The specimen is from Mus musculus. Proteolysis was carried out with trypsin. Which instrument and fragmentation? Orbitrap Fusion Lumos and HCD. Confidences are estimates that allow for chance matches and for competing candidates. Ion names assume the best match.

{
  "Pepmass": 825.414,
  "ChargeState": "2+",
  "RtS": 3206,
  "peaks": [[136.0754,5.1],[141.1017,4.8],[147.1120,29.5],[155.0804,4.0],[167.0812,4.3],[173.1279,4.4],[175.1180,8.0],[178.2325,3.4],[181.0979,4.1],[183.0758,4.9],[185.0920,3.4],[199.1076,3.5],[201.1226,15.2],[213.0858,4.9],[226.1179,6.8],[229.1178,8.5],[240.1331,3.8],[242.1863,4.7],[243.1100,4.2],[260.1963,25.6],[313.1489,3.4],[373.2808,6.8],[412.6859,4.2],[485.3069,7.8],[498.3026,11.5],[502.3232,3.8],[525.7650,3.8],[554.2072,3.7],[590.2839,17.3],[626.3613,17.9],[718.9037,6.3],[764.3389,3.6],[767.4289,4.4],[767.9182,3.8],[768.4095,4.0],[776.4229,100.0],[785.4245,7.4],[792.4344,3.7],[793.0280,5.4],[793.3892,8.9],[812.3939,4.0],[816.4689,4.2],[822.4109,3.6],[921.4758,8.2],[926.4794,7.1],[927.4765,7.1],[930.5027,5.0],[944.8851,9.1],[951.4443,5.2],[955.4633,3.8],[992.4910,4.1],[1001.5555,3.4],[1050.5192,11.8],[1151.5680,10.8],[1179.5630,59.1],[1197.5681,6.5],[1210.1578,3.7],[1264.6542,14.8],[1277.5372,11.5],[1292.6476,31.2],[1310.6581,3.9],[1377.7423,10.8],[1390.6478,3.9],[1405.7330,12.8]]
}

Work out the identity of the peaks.
ion	m/z
y1+	147.1120
a2+	201.1226
internal QP	226.1179
b2+	229.1178
y2-H2O+	242.1863
y2+	260.1963
y3+	373.2808
b4+	498.3026
y4+	502.3232
b9-H3PO4++	525.7650
b10-H3PO4++	590.2839
b5+	626.3613
y12-H3PO4++	718.9037
precursor-H3PO4++	776.4229
b7-H3PO4+	792.4344
b8-H3PO4+	921.4758
y8-H3PO4+	926.4794
y8-H3PO4+ isotope	927.4765
b9-H3PO4+	1050.5192
b10-H3PO4+	1179.5630
b10+	1277.5372
b11-H3PO4+	1292.6476
b12-H3PO4+	1405.7330

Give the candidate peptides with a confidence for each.
DIIRQPS(+79.97)EEEIIK - 99%

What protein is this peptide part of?
Astrocytic phosphoprotein PEA-15 (Pea15, Q62048), residues 110 to 122.

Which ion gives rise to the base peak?
m/z 776.4229 is due to precursor-H3PO4++, that is, the whole peptide after loss of phosphoric acid.